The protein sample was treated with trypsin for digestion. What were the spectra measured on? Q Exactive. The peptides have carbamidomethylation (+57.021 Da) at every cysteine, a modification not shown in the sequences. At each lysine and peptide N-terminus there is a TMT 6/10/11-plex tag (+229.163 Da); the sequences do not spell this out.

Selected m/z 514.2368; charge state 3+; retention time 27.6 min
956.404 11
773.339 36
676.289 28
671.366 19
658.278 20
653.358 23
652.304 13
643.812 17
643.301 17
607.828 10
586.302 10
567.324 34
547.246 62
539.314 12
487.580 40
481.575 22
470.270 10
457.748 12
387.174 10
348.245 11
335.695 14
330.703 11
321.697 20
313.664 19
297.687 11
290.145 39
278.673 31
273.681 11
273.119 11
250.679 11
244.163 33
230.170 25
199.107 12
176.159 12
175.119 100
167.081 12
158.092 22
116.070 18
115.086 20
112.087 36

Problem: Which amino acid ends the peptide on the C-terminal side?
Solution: The residue is arginine (R).

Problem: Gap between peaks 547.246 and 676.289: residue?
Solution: Measured gap 129.043 versus residue mass 129.043: a match to glutamate (E).

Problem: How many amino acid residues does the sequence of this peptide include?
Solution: Its length is 11 residues.

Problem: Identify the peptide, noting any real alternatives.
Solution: {"TRS[Phospho]NPEGAEDR": "95%"}

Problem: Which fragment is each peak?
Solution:
175.119,y1
547.246,y5
290.145,y2
773.339,y7
112.087,imm. R-NH3
244.163,b2^2
278.673,b3-H3PO4^2
676.289,y6
230.170,cleaved tag
481.575,precursor-H3PO4^3
158.092,y1-NH3
658.278,y6-H2O
335.695,b4-H3PO4^2
273.119,y2-NH3
956.404,y9-H3PO4
387.174,y7^2